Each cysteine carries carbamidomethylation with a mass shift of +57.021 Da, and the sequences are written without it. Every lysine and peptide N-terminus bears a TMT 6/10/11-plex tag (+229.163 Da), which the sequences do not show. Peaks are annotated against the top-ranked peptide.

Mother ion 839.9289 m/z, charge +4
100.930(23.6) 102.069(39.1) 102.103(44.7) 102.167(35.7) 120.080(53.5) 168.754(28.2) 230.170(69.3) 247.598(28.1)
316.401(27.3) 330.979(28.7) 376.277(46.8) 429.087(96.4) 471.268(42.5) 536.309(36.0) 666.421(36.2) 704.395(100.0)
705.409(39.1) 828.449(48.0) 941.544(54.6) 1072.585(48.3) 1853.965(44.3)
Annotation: 120.080 immonium F | 230.170 cleaved tag | 376.277 y1+ | 536.309 y2+ | 704.395 y4+ | 828.449 b5+ | 941.544 b6+ | 1072.585 b7+
Suggested sequence: QQDLNIMVLASSSTVVMQDESFPACK
Assignment confidence: toss-up
Precursor neutral mass: 3355.686 Da

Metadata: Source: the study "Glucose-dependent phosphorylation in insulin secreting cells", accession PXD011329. Species sampled: Rattus norvegicus. Experimental condition: strain: INS-1E; material: cell lysate; medium: Krebs-Ringer bicarbonate HEPES buffer; multiplexed conditions: high glucose 16.7 mM and low glucose 2.5 mM at 5, 30 and 60 min. Protein cleavage by trypsin. The instrument was LTQ Orbitrap Elite.